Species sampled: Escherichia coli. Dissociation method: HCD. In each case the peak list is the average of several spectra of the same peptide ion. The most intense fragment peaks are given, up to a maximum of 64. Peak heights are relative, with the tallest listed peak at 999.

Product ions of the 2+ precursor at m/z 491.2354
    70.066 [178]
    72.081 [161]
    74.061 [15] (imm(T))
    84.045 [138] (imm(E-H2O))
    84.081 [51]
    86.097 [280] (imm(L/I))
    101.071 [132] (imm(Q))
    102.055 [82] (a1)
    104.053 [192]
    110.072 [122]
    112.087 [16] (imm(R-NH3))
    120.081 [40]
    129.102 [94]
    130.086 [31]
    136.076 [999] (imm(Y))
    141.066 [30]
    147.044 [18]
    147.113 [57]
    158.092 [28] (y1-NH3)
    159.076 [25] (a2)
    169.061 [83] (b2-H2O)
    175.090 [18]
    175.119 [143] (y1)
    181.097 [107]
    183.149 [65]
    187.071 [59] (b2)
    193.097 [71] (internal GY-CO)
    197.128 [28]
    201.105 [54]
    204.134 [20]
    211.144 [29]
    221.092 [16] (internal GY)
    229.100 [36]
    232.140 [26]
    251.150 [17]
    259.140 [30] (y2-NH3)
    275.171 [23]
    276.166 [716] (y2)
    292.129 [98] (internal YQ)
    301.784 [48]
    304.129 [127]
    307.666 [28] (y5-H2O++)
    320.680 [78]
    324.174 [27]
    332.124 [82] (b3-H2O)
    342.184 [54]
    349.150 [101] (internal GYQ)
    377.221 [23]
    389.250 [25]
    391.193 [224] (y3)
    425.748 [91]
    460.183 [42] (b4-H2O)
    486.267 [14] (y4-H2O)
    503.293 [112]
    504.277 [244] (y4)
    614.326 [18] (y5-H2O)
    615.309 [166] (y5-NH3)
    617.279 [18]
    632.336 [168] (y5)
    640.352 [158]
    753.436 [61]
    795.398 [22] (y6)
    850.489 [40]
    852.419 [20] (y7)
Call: EGYQLDTR (0.99)
Modifications: none
Formula: C41H64N12O16
Monoisotopic mass: 980.4563 Da
Bonds covered: 7 of 7
Protein: N-acetylmuramoyl-L-alanine amidase AmiD (amiD, P75820)
Residues: 27-34
Taxon: Escherichia coli